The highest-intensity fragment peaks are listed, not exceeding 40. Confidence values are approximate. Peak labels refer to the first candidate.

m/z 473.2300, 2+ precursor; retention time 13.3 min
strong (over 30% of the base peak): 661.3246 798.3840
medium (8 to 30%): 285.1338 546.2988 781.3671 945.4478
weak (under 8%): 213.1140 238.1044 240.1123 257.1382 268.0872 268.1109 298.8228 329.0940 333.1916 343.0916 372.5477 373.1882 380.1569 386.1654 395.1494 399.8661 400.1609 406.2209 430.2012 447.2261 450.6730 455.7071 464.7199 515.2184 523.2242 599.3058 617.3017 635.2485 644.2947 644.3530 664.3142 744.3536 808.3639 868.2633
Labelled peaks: 333.1916 y3 +GTR, 447.2261 y4 +N, 546.2988 y5 +V, 661.3246 y6 +D, 798.3840 y7 +H, 285.1338 b2 +FH, 400.1609 b3 +D, 430.2012 y4-NH3, 644.2947 y6-NH3, 257.1382 a2, 464.7199 prec-NH3++, 945.4478 prec, 386.1654 DVNG internal
Plausible peptides:
1) FHDVNGTR | confident, 99%
Elemental formula: C40H60N14O13; Calculated mass: 944.4464 Da; Mass error: -1.0 ppm; Matched intensity: 80%; Bond coverage: 5 of 7; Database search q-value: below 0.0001; Protein match: Ketoacyl reductase hetN (hetN, A0A0H3C620); Organism: Caulobacter vibrioides; Measured neutral mass: 944.445 Da; Termini: one end was not made by the enzyme

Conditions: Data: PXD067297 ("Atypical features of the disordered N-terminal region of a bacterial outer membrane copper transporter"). The sample comes from Caulobacter vibrioides NA1000. Protease for the digest: trypsin. Data were collected on timsTOF Pro.